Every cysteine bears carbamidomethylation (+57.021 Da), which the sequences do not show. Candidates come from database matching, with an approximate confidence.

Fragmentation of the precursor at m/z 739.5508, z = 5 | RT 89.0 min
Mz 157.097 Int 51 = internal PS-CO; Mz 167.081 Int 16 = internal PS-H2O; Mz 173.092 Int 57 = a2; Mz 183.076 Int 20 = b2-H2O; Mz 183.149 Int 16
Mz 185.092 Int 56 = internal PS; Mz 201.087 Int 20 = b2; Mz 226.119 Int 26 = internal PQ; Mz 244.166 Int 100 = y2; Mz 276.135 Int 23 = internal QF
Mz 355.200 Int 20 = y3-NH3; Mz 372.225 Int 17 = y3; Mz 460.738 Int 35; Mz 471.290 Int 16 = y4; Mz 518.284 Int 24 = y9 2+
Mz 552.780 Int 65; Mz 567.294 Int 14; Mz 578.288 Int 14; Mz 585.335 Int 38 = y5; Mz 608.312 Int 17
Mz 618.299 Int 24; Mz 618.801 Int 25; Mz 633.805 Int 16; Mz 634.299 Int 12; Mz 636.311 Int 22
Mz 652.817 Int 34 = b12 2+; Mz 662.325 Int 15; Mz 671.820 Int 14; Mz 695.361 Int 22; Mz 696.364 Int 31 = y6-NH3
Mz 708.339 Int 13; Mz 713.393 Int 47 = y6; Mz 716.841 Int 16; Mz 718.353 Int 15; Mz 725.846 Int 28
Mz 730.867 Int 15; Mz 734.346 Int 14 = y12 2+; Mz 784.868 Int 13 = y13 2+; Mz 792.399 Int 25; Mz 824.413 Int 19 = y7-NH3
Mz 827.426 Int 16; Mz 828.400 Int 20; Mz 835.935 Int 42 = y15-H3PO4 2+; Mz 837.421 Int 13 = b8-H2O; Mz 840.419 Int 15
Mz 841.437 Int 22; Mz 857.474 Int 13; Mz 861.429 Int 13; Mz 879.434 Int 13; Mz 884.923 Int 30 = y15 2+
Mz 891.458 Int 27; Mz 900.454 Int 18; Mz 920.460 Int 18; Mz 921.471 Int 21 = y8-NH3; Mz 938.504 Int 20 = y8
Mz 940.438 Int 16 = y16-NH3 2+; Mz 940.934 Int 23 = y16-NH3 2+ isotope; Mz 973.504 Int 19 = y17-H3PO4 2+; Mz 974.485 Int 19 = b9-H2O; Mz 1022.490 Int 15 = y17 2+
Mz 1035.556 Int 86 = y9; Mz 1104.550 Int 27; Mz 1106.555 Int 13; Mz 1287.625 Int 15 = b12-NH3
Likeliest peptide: EAPSPLM(ox)IHSPQMSQFQSLTHQS(ph)PPQQNVQPK
Confidence: 60%
Also possible: EAPSPLMIHSPQM(ox)SQFQSLTHQS(ph)PPQQNVQPK [20%]; EAPSPLM(ox)IHSPQMSQFQSLT(ph)HQSPPQQNVQPK [5%]
Species: Homo sapiens
Neutral mass: 3692.718 Da

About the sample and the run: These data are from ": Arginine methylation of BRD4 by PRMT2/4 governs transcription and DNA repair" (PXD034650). The sample was prepared from Homo sapiens. The sample: strain: HEK293T; material: Myc-BRD4 immunoprecipitate gel band; genotype: overexpression of Myc-BRD4. Protease used: trypsin. Acquired on Orbitrap Fusion Lumos with HCD.